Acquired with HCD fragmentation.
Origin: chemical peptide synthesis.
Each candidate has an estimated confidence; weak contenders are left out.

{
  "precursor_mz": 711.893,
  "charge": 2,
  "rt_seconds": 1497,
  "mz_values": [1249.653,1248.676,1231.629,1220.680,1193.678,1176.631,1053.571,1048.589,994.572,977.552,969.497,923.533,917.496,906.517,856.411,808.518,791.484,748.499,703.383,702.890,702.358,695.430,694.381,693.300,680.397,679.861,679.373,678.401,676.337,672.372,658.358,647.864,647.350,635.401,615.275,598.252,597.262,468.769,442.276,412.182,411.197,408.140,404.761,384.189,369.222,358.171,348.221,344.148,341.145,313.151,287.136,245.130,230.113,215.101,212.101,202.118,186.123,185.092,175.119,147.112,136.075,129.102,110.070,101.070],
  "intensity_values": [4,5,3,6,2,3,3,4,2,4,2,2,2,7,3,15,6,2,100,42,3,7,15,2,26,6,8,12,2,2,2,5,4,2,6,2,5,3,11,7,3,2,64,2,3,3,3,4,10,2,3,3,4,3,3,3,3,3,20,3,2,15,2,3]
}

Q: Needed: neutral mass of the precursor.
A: Applying (m/z − 1.00728) × 2 yields 1421.771 Da.

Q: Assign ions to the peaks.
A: 175.119 [y(1) +R], 442.276 [y(4) +PAV], 695.430 [y(6) +PR], 808.518 [y(7) +I], 404.761 [y(7)^2], 923.533 [y(8) +D], 994.572 [y(9) +A], 1193.678 [y(12) +GAA], 647.864 [y(13)^2 +T], 230.113 [b(2) +QT], 287.136 [b(3) +G], 358.171 [b(4) +A], 615.275 [b(7) +AAD], 1248.676 [b(13)], 678.401 [y(6)-NH3], 791.484 [y(7)-NH3], 906.517 [y(8)-NH3], 977.552 [y(9)-NH3], 1048.589 [y(10)-NH3], 1176.631 [y(12)-NH3], 212.101 [b(2)-H2O], 341.145 [b(4)-NH3], 411.197 [b(5)-H2O], 412.182 [b(5)-NH3], 597.262 [b(7)-H2O], 598.252 [b(7)-NH3], 1231.629 [b(13)-NH3], 101.070 [a(1)], 202.118 [a(2)], 1220.680 [a(13)], 702.890 [prec-H2O^2], 703.383 [prec-NH3^2]

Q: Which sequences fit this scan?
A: QTGAAADIPRPAVR - 99%